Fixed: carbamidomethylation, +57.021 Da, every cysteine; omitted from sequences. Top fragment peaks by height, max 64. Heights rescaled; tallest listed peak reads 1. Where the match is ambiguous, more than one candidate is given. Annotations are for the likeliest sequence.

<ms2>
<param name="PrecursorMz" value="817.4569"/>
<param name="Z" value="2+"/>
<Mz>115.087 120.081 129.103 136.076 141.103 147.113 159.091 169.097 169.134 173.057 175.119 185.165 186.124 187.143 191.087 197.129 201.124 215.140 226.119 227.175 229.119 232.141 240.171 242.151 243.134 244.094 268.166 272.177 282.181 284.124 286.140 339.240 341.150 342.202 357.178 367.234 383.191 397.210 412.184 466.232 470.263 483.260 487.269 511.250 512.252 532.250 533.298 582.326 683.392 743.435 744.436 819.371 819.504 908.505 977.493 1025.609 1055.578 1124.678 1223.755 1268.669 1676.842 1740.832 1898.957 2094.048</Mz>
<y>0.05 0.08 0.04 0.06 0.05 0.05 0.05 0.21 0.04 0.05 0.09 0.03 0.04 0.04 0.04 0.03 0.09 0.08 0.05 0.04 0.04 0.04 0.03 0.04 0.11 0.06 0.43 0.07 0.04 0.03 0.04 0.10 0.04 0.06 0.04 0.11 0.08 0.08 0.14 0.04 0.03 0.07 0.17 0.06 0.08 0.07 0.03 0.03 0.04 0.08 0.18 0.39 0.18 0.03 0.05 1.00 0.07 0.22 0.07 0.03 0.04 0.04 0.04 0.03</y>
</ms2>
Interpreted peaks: 129.103: y1-H2O+, 147.113: y1+, 173.057: b2+, 244.094: b3+, 341.150: b4+, 412.184: b5+, 483.260: a6+, 511.250: b6+, 533.298: y5+, 743.435: y7+
Call: DGAPAVVPALPLADTVK - fairly high, 90%
Explained intensity: 11%
Species: Streptomyces rimosus
Neutral mass: 1632.899 Da

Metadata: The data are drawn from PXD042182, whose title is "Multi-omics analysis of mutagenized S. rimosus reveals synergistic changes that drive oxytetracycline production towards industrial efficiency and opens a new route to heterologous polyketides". Origin (species): Streptomyces rimosus subsp. rimosus. Conditions of this sample: material: cells. Digestion was done with trypsin. Acquisition instrument: Q Exactive HF. Peaks come from MaxQuant's processed lists, in which most multiply charged fragments are given as 1+.